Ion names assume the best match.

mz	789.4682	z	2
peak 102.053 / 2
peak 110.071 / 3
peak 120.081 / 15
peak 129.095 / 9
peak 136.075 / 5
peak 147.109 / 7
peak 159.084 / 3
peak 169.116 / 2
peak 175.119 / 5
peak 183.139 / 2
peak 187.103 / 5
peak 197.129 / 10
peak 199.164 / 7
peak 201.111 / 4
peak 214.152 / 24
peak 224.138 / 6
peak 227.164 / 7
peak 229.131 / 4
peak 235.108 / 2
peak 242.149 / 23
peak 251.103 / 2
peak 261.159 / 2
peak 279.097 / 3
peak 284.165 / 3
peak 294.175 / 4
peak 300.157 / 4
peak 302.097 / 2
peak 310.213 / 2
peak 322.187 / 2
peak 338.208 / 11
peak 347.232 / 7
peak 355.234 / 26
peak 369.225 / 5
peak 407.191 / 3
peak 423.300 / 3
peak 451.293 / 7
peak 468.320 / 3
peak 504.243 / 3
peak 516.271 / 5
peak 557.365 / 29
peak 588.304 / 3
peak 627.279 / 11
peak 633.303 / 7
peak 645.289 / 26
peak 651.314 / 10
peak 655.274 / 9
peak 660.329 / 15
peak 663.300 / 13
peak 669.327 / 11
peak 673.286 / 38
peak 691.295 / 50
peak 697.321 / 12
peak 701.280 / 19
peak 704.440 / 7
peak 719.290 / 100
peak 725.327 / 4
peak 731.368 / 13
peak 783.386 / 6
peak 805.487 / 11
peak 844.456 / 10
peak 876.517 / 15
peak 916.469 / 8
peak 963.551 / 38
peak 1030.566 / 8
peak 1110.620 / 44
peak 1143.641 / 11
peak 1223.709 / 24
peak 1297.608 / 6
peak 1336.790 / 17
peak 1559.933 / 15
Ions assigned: 120.081 [imm. F] | 214.152 [a2] | 224.138 [b2-H2O] | 242.149 [b2] | 338.208 [b3-NH3] | 347.232 [y3] | 355.234 [b3] | 407.191 [internal FSAT] | 451.293 [b4-NH3] | 468.320 [b4] | 557.365 [y5] | 704.440 [y6] | 805.487 [y7] | 876.517 [y8] | 963.551 [y9] | 1110.620 [y10] | 1223.709 [y11] | 1336.790 [y12]
Sequence: QLLLFSATFPITVK
Probability: 0.99
Other contenders: none in contention
Chemical formula: C77H124N16O19
Monoisotopic mass: 1576.9229 Da
Mass error: -0.6 ppm
Order not shown by the fragments: Q1-L2, P10-I11, T12-K14

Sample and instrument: For digestion, trypsin was used.